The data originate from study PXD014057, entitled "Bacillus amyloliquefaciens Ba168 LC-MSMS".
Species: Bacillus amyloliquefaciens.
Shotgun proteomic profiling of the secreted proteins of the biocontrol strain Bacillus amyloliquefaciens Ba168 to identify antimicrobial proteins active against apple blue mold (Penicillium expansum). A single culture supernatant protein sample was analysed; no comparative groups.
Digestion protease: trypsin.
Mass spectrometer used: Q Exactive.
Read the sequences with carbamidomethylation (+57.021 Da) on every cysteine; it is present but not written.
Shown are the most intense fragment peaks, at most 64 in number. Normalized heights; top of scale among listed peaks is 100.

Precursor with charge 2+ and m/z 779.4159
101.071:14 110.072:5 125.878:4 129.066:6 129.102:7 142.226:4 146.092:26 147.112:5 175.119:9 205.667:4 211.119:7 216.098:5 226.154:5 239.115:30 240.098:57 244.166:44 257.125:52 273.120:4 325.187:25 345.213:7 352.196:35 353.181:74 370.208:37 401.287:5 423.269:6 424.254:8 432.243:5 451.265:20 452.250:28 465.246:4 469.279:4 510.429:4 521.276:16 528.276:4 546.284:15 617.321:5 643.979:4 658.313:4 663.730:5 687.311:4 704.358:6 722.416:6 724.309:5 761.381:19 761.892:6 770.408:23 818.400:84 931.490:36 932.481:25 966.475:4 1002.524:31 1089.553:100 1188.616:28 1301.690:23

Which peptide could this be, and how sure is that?
QQLVSALGGSANSTPK (confidence 0.99)

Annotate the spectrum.
101.071 a1
129.102 y1-H2O
147.112 y1
216.098 internal GSA
226.154 y2-H2O
239.115 b2-H2O
240.098 b2-NH3
244.166 y2
257.125 b2
273.120 internal SAN
345.213 y3
352.196 b3-H2O
353.181 b3-NH3
370.208 b3
432.243 y4
451.265 b4-H2O
452.250 b4-NH3
469.279 b4
528.276 y5-H2O
546.284 y5
617.321 y6
704.358 y7
722.416 b7-H2O
761.381 y8
770.408 precursor-H2O²⁺
818.400 y9
931.490 y10
1002.524 y11
1089.553 y12
1188.616 y13
1301.690 y14

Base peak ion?
Identity of m/z 1089.553: y12 - the last 12 residues (SALGGSANSTPK), charge 1+.

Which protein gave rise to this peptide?
Pectate lyase (pel, B5LZ75), residues 60 to 75 (shared; other genes: 1).

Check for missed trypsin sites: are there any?
There are none.

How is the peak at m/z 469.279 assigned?
m/z 469.279 is identified as b4, representing the first 4 residues (QQLV), charge 1+.